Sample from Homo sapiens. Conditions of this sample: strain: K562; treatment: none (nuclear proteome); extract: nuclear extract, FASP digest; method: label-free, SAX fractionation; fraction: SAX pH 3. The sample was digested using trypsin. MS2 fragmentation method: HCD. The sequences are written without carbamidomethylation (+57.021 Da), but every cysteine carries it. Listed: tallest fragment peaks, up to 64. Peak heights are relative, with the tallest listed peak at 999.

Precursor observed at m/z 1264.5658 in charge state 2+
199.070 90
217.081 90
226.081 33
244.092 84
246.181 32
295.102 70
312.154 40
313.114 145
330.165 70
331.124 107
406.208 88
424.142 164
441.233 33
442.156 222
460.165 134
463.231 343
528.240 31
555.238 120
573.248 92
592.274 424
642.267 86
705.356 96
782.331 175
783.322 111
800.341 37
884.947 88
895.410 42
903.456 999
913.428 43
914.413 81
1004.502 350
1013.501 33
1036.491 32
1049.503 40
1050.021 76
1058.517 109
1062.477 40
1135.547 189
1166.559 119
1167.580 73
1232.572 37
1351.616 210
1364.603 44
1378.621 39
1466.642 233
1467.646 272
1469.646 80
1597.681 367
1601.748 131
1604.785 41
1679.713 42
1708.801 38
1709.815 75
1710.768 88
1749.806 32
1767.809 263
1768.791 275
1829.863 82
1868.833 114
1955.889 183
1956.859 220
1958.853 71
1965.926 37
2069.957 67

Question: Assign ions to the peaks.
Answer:
| m/z | ion |
|---|---|
| 246.181 | y2 |
| 406.208 | y3 |
| 463.231 | y4 |
| 592.274 | y5 |
| 705.356 | y6 |
| 903.456 | y8 |
| 1004.502 | y9 |
| 1135.547 | y10 |
| 1351.616 | y12 |
| 1466.642 | y13 |
| 1597.681 | y14 |
| 1710.768 | y15 |
| 1868.833 | y17 |
| 244.092 | b2 |
| 331.124 | b3 |
| 460.165 | b4 |
| 573.248 | b5 |
| 1062.477 | b10 |
| 226.081 | b2-H2O |
| 313.114 | b3-H2O |
| 442.156 | b4-H2O |
| 555.238 | b5-H2O |
| 642.267 | b6-H2O |
| 800.341 | b8-H2O |
| 913.428 | b9-H2O |
| 914.413 | b9-NH3 |
| 199.070 | int(SE-H2O) |
| 217.081 | int(SE) |
| 312.154 | int(SEL-H2O) |
| 330.165 | int(SEL) |
| 441.233 | int(PTIE) |
| 1467.646 | y13 iso1 |

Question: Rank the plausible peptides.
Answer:
1. ENSELSTGLMDSEMTPTIEGCVK (99%)

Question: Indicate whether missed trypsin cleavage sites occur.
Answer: No, none.